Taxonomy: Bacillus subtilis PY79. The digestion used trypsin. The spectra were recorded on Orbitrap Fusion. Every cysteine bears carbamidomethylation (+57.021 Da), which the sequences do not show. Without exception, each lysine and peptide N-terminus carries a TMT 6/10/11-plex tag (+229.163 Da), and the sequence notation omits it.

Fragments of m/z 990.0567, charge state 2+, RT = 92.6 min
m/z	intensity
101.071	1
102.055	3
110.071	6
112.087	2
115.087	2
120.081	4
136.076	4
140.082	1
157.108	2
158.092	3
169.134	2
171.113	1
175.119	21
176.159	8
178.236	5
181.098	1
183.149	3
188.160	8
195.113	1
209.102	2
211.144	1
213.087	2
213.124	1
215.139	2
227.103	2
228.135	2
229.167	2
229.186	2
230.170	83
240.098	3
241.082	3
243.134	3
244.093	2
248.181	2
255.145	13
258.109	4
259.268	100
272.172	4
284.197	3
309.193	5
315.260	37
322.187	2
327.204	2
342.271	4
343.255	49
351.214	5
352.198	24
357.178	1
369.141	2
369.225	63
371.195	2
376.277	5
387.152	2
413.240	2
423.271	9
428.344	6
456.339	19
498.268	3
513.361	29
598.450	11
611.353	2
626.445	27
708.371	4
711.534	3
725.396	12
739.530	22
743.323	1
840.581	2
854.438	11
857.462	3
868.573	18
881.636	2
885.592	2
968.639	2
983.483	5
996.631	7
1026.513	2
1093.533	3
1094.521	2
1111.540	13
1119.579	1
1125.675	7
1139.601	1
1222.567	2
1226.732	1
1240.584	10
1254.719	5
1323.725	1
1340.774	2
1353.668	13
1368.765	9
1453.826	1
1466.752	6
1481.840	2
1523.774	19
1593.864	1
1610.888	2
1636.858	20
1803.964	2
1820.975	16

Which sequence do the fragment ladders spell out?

Precursor record: m/z 990.0567 | charge 2+ | neutral mass 1978.099 Da.

The y ladder begins at 19.018 (water plus a proton) and is read from the C-terminus:
y1 175.119: +156.101 = R
y2 272.172: +97.053 = P
y3 369.225: +97.053 = P
y4 498.268: +129.043 = E
y5 611.353: +113.085 = L/I
y6 725.396: +114.043 = N
y7 854.438: +129.042 = E
y8 983.483: +129.045 = E
y9 1111.540: +128.057 = Q
y10 1240.584: +129.044 = E
y11 1353.668: +113.084 = L/I
y12 1466.752: +113.084 = L/I
y13 1523.774: +57.022 = G
y14 1636.858: +113.084 = L/I
Remaining mass between the last y ion and MH+: 342.25 = L/I with the terminal +229.16

b fragments, read from the N-terminus, starting with one proton (1.007):
b1 343.255: +342.248 = L/I with the terminal +229.16
b2 456.339: +113.084 = L/I
b3 513.361: +57.022 = G
b4 626.445: +113.084 = L/I
b5 739.530: +113.085 = L/I
b6 868.573: +129.043 = E
b7 996.631: +128.058 = Q
b8 1125.675: +129.044 = E
b9 1254.719: +129.044 = E
b10 1368.765: +114.046 = N
b11 1481.840: +113.075 = L/I
b12 1610.888: +129.048 = E
What remains between the final b ion and the whole peptide (MH+, less water)? 350.21 = a stretch that the mass alone does not identify

With a calculated mass of 1978.094 Da, IIGLLEQEENIEPPR is the matched peptide. These steps cannot tell L from I.

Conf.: confident
Fragment assignments:
175.119,y1
272.172,y2
369.225,y3
498.268,y4
611.353,y5
725.396,y6
854.438,y7
983.483,y8
1111.540,y9
1240.584,y10
1353.668,y11
1466.752,y12
1523.774,y13
1636.858,y14
343.255,b1
456.339,b2
513.361,b3
626.445,b4
739.530,b5
868.573,b6
996.631,b7
1125.675,b8
1254.719,b9
1368.765,b10
1481.840,b11
1610.888,b12
157.108,y1-H2O
158.092,y1-NH3
255.145,y2-NH3
351.214,y3-H2O
352.198,y3-NH3
708.371,y6-NH3
1093.533,y9-H2O
1094.521,y9-NH3
1222.567,y10-H2O
1593.864,b12-NH3
315.260,a1
428.344,a2
598.450,a4
711.534,a5
840.581,a6
968.639,a7
1340.774,a10
171.113,internal IG
195.113,internal PP
215.139,internal LE-CO
227.103,internal EP
228.135,internal NI
240.098,internal EQ-H2O
243.134,internal LE
244.093,internal EN
258.109,internal EQ
284.197,internal IGL
357.178,internal ENI
369.141,internal EQE-H2O
371.195,internal LEQ
387.152,internal EQE
413.240,internal GLLE
101.071,Imm-Q
102.055,Imm-E
112.087,Imm-R-NH3
230.170,intact tag